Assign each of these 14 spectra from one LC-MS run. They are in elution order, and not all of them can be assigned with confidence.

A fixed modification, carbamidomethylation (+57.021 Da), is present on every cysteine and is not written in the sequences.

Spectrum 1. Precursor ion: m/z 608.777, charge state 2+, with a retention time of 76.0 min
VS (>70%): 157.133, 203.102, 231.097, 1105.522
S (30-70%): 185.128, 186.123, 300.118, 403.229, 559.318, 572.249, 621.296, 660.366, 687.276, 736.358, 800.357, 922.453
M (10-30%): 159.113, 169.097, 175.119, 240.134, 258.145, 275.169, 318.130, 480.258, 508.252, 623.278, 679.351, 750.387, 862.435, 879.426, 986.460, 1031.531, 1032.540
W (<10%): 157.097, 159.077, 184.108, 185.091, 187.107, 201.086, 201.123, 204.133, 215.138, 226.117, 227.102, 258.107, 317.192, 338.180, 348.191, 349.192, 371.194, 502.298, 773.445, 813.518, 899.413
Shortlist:
1. TESVLDYM(+15.99)SR (0.99)
Protein match: Gamma-glutamyl phosphate reductase (proA, Q9HX20) | Species: Pseudomonas aeruginosa
Matched peaks:
175.119  y1
572.249  y4
687.276  y5
800.357  y6
986.460  y8
231.097  b2
318.130  b3
508.252  y4-CH4SO
623.278  y5-CH4SO
736.358  y6-CH4SO
300.118  b3-H2O
203.102  a2

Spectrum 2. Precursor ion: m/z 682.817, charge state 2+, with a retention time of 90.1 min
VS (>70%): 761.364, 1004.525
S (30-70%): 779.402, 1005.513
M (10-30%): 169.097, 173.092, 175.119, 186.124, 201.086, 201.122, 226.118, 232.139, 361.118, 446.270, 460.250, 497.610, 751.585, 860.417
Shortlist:
1. MNDPQGFEAISR (0.90)
Protein match: Probable amino acid permease (PA2079, Q9I236) | Species: Pseudomonas aeruginosa
Matched peaks:
175.119  y1
446.270  y4
779.402  y7
1004.525  y9
361.118  b3

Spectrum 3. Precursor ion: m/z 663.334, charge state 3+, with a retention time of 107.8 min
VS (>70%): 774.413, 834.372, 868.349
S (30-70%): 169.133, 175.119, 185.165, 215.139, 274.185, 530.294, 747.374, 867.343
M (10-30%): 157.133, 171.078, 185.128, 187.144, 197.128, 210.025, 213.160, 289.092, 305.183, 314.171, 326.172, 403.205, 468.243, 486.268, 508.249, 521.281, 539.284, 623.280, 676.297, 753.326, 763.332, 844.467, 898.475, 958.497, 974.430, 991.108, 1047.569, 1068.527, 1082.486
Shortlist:
1. YPVLLSNGNPVASGSEGNGR (0.90)
Protein match: Aminopeptidase N (pepN, Q9HZC5) | Species: Pseudomonas aeruginosa
Matched peaks:
175.119  y1
403.205  y4
676.297  y7
763.332  y8
834.372  y9
844.467  b8
958.497  b9

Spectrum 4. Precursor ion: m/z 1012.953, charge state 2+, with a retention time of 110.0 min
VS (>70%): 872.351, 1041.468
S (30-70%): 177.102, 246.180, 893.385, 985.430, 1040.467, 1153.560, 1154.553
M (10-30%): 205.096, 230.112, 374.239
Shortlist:
1. GFTQDDAHIFCTEEQVK (0.90)
Protein match: Threonine--tRNA ligase (thrS, Q9I099) | Species: Pseudomonas aeruginosa
Matched peaks:
246.180  y2
374.239  y3
1040.467  y8
1153.560  y9
205.096  b2
872.351  b8
985.430  b9
177.102  a2
230.112  internal-TQ

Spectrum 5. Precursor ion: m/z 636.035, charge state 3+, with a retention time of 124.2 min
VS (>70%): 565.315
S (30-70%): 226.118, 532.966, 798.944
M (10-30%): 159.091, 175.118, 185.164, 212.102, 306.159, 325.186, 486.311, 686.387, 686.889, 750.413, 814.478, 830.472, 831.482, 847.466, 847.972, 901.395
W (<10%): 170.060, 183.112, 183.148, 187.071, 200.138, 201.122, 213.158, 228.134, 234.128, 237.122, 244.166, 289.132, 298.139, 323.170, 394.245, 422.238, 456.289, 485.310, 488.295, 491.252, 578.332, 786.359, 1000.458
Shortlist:
1. IVPPQVPAEYSLRPAIR (0.90)
Protein match: Probable transcriptional regulator (PA1759, Q9I2Y0) | Species: Pseudomonas aeruginosa
Matched peaks:
175.118  y1
456.289  y4
488.295  y8++
686.387  y12++
750.413  y13++
798.944  y14++
532.966  y14+++
847.466  y15++
565.315  y15+++
213.158  b2
185.164  a2
298.139  internal-PAE
323.170  internal-PPQ
325.186  internal-PQV
422.238  internal-VPPQ
686.889  y12++ isotope
847.972  y15++ isotope

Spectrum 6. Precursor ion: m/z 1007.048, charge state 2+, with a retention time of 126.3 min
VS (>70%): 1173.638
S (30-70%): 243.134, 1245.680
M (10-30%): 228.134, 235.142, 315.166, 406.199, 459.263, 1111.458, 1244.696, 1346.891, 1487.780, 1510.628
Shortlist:
1. VTVNINQAPGNTVFVGGAVR (0.60)
2. anything else (0.40)
Matched peaks:
459.263  y5
1173.638  y12
1244.696  y13
228.134  internal-NI
315.166  internal-TVN

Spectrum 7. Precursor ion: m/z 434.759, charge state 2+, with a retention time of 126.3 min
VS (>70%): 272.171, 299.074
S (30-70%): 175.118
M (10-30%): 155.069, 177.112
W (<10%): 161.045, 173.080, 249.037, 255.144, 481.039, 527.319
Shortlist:
1. RAQLGAPR (0.90)
Protein match: Uncharacterized protein (IPC1295_30020, A0A7M2ZLR7) | Species: Pseudomonas aeruginosa
Matched peaks:
175.118  y1
272.171  y2
255.144  y2-NH3

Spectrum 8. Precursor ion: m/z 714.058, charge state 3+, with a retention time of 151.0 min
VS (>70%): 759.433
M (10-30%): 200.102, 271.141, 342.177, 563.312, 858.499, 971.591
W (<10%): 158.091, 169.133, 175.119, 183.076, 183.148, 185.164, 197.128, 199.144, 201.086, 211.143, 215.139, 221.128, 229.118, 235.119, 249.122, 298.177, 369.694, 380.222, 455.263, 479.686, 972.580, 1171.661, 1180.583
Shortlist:
1. AQAAIADGSLAAEIVPVTVTSR (0.90)
Protein match: Probable acyl-CoA thiolase (PA3925, G3XD40) | Species: Pseudomonas aeruginosa
Matched peaks:
175.119  y1
563.312  y5
759.433  y7
380.222  y7++
858.499  y8
971.591  y9
1171.661  y11
200.102  b2
271.141  b3
342.177  b4
455.263  b5
158.091  y1-NH3
183.076  b2-NH3
169.133  internal-VP-CO
197.128  internal-VP
201.086  internal-AE
298.177  internal-PVT

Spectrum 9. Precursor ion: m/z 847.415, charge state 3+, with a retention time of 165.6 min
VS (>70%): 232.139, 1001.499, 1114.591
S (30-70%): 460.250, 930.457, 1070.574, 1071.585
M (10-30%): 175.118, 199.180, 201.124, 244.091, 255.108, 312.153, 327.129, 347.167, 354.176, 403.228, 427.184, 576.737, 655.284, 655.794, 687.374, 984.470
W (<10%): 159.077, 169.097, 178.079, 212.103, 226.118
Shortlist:
1. NGTVNWDPVDQTVLANEQVIDGR (0.90)
Protein match: Leucine--tRNA ligase (leuS, Q9HX33) | Species: Pseudomonas aeruginosa
Matched peaks:
175.118  y1
232.139  y2
347.167  y3
460.250  y4
687.374  y6
930.457  y8
1001.499  y9
1114.591  y10
984.470  y9-NH3
255.108  b3-H2O
354.176  b4-H2O
655.284  b6-NH3
159.077  internal-GT
201.124  internal-TV
244.091  internal-DQ
312.153  internal-DPV
427.184  internal-DPVD

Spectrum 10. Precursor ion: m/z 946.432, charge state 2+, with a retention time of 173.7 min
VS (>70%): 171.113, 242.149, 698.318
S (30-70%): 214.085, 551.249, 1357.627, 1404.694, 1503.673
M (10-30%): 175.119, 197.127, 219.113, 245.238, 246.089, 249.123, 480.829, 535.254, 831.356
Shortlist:
1. AVAFMM(+15.99)DDALLYGEMAK (0.70)
2. AVAFM(+15.99)MDDALLYGEMAK (0.20)
Positional isomers that this scan does not fully resolve.
Protein match: L-glutamate/L-aspartate-binding protein (PA1342, Q9I402) | Species: Pseudomonas aeruginosa
Matched peaks (top candidate):
535.254  y5
698.318  y6
171.113  b2
242.149  b3
1357.627  b12
219.113  internal-AF

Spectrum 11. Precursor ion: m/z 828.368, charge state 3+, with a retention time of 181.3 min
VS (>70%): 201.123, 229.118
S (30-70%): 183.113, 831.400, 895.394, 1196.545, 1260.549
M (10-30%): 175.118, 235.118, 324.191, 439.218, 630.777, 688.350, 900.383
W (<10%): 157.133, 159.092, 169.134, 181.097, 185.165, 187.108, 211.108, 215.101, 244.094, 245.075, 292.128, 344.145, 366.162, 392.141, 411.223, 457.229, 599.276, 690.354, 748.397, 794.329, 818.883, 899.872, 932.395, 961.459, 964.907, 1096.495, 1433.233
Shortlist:
1. EVLDVEFDEFPHMPFEEAM(+15.99)R (0.90)
Protein match: Aspartate--tRNA(Asp/Asn) ligase (aspS, Q51422) | Species: Pseudomonas aeruginosa
Matched peaks:
175.118  y1
895.394  y7
1260.549  y10
630.777  y10++
899.872  y14++
229.118  b2
457.229  b4
831.400  y7-CH4SO
1196.545  y10-CH4SO
211.108  b2-H2O
324.191  b3-H2O
439.218  b4-H2O
201.123  a2
187.108  internal-DV-CO
215.101  internal-DV
235.118  internal-PH
245.075  internal-DE
344.145  internal-DVE
392.141  internal-EFD

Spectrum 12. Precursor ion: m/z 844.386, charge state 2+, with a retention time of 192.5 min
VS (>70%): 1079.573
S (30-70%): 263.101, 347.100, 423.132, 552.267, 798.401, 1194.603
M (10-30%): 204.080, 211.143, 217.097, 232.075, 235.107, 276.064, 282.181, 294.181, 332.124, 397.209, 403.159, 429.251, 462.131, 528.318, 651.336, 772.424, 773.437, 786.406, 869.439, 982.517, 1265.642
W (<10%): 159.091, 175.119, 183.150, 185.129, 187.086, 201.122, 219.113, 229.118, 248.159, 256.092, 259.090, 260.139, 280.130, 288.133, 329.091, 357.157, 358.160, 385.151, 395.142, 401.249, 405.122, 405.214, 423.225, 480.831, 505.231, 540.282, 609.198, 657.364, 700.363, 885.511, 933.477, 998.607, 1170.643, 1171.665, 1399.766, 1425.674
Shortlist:
1. FDCADPLAFVEEFK (0.99)
Protein match: Anthranilate synthase component 1 (trpE, P20580) | Species: Pseudomonas aeruginosa
Matched peaks:
294.181  y2
423.225  y3
552.267  y4
651.336  y5
798.401  y6
869.439  y7
982.517  y8
1079.573  y9
1194.603  y10
1265.642  y11
1425.674  y12
263.101  b2
423.132  b3
609.198  b5
405.214  y3-H2O
405.122  b3-H2O
235.107  a2
395.142  a3
183.150  internal-PL-CO
185.129  internal-LA
201.122  internal-VE-CO
204.080  internal-CA-CO
211.143  internal-PL
219.113  internal-AF
229.118  internal-VE
232.075  internal-CA
259.090  internal-EE
276.064  internal-DC
282.181  internal-PLA
347.100  internal-DCA
358.160  internal-VEE
397.209  internal-ADPL
429.251  internal-PLAF
462.131  internal-DCAD
505.231  internal-FVEE
528.318  internal-PLAFV
657.364  internal-PLAFVE

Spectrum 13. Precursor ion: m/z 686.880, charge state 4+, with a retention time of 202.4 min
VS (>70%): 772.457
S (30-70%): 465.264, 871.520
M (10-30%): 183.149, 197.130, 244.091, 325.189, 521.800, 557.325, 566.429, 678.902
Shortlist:
1. LGHTPVPVQLAIGAEENFVGQVDLIK (0.60)
2. anything else (0.40)
Matched peaks:
772.457  y7
871.520  y8
465.264  b9++
557.325  b11++
197.130  internal-PV
244.091  internal-EN
325.189  internal-PVQ

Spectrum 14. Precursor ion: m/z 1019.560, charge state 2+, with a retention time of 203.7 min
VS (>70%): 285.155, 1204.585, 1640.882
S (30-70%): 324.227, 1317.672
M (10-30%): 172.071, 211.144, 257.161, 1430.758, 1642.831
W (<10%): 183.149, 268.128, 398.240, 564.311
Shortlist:
1. NGLLPIILPEAEVDELFR (0.90)
Protein match: 3-isopropylmalate dehydratase small subunit (leuD, Q9HZA4) | Species: Pseudomonas aeruginosa
Matched peaks:
564.311  y4
1204.585  y10
1317.672  y11
1430.758  y12
1640.882  y14
172.071  b2
285.155  b3
398.240  b4
268.128  b3-NH3
257.161  a3
183.149  internal-LP-CO
211.144  internal-LP
324.227  internal-LLP

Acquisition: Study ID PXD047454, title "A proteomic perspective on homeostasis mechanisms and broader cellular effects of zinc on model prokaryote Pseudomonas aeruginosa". Taxonomy: Pseudomonas aeruginosa PAO1. The sample: material: cells; medium: M9 minimal medium; time: 16 h (mid-log phase). Cleavage enzyme: trypsin. For these measurements the instrument was Q Exactive.